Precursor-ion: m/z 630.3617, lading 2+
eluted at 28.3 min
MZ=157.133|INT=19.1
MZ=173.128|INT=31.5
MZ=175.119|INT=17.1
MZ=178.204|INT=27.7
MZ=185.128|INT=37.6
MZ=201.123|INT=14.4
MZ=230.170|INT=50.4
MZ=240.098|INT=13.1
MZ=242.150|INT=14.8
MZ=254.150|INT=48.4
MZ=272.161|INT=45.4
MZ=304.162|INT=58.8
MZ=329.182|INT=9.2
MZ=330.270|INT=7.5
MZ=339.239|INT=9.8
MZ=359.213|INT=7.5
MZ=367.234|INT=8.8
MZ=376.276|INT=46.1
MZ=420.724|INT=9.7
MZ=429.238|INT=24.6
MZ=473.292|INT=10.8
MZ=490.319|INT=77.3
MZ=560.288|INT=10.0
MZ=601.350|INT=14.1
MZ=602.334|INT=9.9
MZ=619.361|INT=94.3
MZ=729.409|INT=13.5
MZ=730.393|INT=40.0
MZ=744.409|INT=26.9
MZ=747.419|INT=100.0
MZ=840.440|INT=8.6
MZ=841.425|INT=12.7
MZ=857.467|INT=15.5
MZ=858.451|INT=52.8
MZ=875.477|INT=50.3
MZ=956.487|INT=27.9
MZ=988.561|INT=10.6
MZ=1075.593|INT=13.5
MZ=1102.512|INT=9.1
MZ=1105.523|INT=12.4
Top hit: LASLQQENK(+229.16) [99%]
Chemical formula: C51[13C]4H95N14[15N]O18; Calculated monoisotopic mass: 1258.7084 Da; Precursor error: +0.4 ppm; Stretches of unproven order: L1-A2
Marked peaks: 157.13 [a2]; 173.13 [SL-CO internal]; 185.13 [b2]; 201.12 [SL internal]; 230.17 [intact tag]; 242.15 [LQ internal]; 254.15 [b3-H2O]; 272.16 [b3]; 329.18 [SLQ internal]; 367.23 [b4-H2O]; 376.28 [y1]; 429.24 [y5-H2O++]; 473.29 [y2-NH3]; 490.32 [y2]; 601.35 [y3-H2O]; 602.33 [y3-NH3]; 619.36 [y3]; 729.41 [y4-H2O]; 730.39 [y4-NH3]; 747.42 [y4]; 857.47 [y5-H2O]; 858.45 [y5-NH3]; 875.48 [y5]; 988.56 [y6]; 1075.59 [y7]

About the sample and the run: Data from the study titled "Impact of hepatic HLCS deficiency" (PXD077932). The biological source of the sample is Mus musculus. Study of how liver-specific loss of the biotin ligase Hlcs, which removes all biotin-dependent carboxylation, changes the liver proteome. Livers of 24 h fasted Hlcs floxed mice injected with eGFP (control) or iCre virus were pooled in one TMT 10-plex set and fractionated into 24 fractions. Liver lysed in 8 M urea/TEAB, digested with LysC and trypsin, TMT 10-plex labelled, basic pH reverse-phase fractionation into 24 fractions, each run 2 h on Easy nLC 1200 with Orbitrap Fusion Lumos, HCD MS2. Sample conditions: run type: fraction series; material: liver; genotype: Hlcs floxed; time: 24 h fasted; tmt mix: eGFP-injected control and iCre-injected Hlcs liver knockout; fraction: 21. Protease used: trypsin. These are HCD spectra acquired on Orbitrap Fusion Lumos.